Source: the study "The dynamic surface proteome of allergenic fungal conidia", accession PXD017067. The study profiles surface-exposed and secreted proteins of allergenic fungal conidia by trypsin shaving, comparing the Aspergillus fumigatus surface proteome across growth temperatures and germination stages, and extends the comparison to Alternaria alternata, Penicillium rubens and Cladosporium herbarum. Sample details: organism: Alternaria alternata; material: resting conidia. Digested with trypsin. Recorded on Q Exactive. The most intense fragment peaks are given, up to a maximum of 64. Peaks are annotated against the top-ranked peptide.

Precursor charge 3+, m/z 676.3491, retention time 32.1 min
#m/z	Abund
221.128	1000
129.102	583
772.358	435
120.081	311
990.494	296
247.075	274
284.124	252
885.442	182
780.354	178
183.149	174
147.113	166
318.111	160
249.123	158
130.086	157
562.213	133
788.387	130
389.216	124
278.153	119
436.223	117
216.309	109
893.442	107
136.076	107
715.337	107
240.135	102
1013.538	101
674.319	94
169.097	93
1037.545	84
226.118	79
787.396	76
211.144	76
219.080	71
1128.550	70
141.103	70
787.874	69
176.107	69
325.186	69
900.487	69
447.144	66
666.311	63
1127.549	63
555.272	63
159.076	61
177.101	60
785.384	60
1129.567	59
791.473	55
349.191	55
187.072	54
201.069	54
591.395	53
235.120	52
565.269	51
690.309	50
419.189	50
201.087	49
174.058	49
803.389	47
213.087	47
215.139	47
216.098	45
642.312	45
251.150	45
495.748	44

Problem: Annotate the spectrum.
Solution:
| m/z | ion |
|---|---|
| 147.113 | y1 +K |
| 278.153 | y2 +M |
| 349.191 | y3 +A |
| 436.223 | y4 +S |
| 565.269 | y5 +E |
| 666.311 | y6 +T |
| 780.354 | y7 +N |
| 893.442 | y8 +L |
| 990.494 | y9 +P |
| 495.748 | y9++ |
| 1127.549 | y10 +H |
| 247.075 | b2 +MD |
| 318.111 | b3 +A |
| 674.319 | b6 +EKV |
| 787.396 | b7 +L |
| 900.487 | b8 +I |
| 1037.545 | b9 +H |
| 129.102 | y1-H2O |
| 130.086 | y1-NH3 |
| 555.272 | y10-H2O++ |
| 219.080 | a2 |
| 325.186 | internal PLN |
| 642.312 | internal PLNTES |
| 1128.550 | y10 M+1 |

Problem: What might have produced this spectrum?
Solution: MDAEKVLIHPLNTESAMK, 99%

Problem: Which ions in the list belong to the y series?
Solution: y1, y2, y3, y4, y5, y6, y7, y8, y9 and y10.

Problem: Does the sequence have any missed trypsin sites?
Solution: 1 left uncut: after K5.

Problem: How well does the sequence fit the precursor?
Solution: With a calculated m/z of 676.3482, the error comes to +1.3 ppm.